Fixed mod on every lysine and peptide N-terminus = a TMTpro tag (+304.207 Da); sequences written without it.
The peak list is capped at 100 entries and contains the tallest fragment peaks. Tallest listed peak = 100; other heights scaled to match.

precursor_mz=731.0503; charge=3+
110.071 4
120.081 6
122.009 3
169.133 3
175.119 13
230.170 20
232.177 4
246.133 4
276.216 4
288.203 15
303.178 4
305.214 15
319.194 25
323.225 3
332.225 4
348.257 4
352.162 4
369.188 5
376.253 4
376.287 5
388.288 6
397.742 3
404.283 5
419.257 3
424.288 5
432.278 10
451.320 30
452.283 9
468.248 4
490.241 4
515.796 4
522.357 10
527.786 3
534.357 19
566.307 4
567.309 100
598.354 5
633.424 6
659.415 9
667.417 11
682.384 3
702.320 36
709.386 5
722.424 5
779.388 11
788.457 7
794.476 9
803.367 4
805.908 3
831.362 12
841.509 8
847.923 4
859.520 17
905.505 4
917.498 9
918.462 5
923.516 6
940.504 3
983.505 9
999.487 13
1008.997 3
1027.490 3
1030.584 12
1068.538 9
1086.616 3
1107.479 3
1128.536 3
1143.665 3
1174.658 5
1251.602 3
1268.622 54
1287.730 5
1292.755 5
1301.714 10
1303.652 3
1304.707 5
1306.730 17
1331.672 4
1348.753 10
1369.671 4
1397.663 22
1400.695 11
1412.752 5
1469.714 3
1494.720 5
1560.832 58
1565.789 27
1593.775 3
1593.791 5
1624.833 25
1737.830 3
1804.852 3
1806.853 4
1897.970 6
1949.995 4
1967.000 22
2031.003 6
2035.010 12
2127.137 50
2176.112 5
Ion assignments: {"567.309": "b2", "1560.832": "y11-CH4SO", "1268.622": "b8", "702.320": "int PDRFAD", "451.320": "y1", "1565.789": "a11", "1624.833": "y11", "1397.663": "b9", "534.357": "y2-CH4SO", "859.520": "y5-CH4SO", "305.214": "tag ion", "779.388": "b4", "1348.753": "y9-CH4SO", "794.476": "y4", "452.283": "b1", "923.516": "y5", "633.424": "y3-CH4SO", "120.081": "F immonium", "1593.791": "b11", "918.462": "b5-NH3", "1412.752": "y9", "598.354": "y2", "369.188": "int PDR", "424.288": "a1", "1494.720": "b10", "490.241": "int DRFA", "468.248": "b5++", "905.505": "y5-H2O", "1369.671": "a9", "1251.602": "b8-NH3", "397.742": "y4++"}
Best match: FDPDRFADEPVM(ox)K
Posterior probability: 99%
Modified residues: oxidation on M12; Chemical formula: C86[13C]14H153N19[15N]4O29S; Precursor mass error: +0.7 ppm; Matched intensity: 51%; Protein: Cytochrome P450 20A1 (Cyp20a1, Q8BKE6)

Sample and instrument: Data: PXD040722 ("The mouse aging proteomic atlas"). The sample was obtained from Mus musculus. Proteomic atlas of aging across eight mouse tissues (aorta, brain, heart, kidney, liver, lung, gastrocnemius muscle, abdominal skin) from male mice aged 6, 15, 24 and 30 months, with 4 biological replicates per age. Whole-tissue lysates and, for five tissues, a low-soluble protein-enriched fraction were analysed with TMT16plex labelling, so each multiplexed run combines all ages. Sample details: strain: C57BL/6J; genotype: wild type; mixed in run: ages 6, 15, 24 and 30 months. Digestion of the proteins employed trypsin. For these measurements the instrument was Orbitrap Fusion Lumos.